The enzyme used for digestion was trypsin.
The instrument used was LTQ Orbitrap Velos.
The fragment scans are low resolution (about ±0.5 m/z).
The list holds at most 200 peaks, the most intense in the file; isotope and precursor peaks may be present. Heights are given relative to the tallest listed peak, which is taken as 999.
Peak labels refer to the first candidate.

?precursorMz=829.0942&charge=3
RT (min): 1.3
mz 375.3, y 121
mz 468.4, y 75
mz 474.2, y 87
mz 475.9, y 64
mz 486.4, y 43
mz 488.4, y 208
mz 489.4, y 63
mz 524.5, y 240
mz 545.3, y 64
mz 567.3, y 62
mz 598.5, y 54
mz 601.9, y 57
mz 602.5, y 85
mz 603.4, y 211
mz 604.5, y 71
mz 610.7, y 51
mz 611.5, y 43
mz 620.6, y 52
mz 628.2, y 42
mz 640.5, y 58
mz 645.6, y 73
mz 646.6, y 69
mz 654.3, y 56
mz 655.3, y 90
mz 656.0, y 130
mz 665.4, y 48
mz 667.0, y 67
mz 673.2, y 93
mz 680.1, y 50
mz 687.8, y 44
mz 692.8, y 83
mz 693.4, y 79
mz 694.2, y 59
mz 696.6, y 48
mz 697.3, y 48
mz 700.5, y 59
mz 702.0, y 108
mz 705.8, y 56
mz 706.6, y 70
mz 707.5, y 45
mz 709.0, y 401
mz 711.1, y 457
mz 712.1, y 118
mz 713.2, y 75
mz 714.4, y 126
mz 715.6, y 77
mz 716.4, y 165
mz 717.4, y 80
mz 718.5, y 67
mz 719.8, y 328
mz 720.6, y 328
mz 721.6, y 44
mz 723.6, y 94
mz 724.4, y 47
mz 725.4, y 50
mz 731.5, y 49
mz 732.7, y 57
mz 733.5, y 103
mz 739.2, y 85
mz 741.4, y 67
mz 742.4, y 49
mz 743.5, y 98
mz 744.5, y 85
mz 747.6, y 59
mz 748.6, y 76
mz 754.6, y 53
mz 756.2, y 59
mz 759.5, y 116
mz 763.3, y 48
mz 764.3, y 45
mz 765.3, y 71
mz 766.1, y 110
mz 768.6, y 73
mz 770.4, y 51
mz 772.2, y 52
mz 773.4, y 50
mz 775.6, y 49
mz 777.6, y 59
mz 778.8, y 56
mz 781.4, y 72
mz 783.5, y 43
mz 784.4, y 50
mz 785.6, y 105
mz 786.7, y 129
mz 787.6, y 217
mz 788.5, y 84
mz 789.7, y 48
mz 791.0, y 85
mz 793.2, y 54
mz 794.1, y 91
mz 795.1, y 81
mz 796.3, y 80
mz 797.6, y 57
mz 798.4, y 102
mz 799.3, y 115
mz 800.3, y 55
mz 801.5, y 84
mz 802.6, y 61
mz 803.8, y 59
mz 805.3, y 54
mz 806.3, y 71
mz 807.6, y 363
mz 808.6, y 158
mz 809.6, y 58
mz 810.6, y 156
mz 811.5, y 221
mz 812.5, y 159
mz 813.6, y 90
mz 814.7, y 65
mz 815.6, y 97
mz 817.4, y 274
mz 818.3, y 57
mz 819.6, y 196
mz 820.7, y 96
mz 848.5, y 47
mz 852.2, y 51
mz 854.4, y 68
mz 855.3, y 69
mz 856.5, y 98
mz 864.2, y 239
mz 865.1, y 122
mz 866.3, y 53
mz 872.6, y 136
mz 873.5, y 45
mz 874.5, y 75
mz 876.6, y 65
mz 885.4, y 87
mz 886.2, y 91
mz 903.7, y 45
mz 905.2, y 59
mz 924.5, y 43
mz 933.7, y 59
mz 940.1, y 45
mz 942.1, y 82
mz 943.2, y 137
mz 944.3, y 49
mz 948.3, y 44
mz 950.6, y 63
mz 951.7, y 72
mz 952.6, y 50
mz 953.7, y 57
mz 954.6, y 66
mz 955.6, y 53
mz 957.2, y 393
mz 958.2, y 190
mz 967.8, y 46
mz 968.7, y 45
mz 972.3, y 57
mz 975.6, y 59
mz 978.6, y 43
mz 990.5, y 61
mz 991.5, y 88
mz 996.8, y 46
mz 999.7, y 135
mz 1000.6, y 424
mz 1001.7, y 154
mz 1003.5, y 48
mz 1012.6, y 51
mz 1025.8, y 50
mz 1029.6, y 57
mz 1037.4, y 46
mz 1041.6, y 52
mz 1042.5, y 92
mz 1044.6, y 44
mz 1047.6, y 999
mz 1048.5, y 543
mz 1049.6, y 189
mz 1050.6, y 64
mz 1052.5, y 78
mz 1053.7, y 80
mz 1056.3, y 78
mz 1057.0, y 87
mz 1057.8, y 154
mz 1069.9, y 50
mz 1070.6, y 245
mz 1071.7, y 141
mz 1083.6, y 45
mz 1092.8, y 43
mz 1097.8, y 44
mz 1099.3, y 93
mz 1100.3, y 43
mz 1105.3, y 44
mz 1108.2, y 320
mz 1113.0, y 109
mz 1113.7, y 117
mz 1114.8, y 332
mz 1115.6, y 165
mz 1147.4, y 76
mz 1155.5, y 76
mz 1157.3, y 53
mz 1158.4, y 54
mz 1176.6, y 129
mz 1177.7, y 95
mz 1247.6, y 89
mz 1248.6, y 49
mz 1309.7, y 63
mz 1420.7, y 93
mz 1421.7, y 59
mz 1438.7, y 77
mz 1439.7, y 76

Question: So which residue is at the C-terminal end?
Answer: R (arginine).

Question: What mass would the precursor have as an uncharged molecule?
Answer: With 1.00728 as the proton mass, (m/z − 1.00728) × 3 = 2484.261 Da.

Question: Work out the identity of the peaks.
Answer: 375.3 -> y3; 488.4 -> y4; 489.4 -> y4 13C; 524.5 -> y9^2; 603.4 -> y5; 604.5 -> y5 13C; 655.3 -> b11^2; 711.1 -> b12-H2O^2; 716.4 -> y6; 717.4 -> y6 13C; 719.8 -> b12^2; 759.5 -> b6 or b13-H2O^2; 787.6 -> y7; 788.5 -> y7 13C; 807.6 -> y14^2; 864.2 -> y15^2; 872.6 -> b7; 873.5 -> b7 13C; 885.4 -> b15^2; 942.1 -> b16^2; 950.6 -> y8; 957.2 -> y16^2; 999.7 -> b17^2; 1000.6 -> y17^2; 1047.6 -> y9; 1048.5 -> y9 13C; 1114.8 -> y19^2; 1176.6 -> y10; 1177.7 -> y10 13C; 1309.7 -> b11; 1438.7 -> b12; 1439.7 -> b12 13C

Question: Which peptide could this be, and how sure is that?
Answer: EKDLSWITQHAEPYAIDITVR 99%

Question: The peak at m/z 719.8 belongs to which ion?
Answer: The peak at m/z 719.8 is b12^2: the first 12 residues (EKDLSWITQHAE), charge 2+.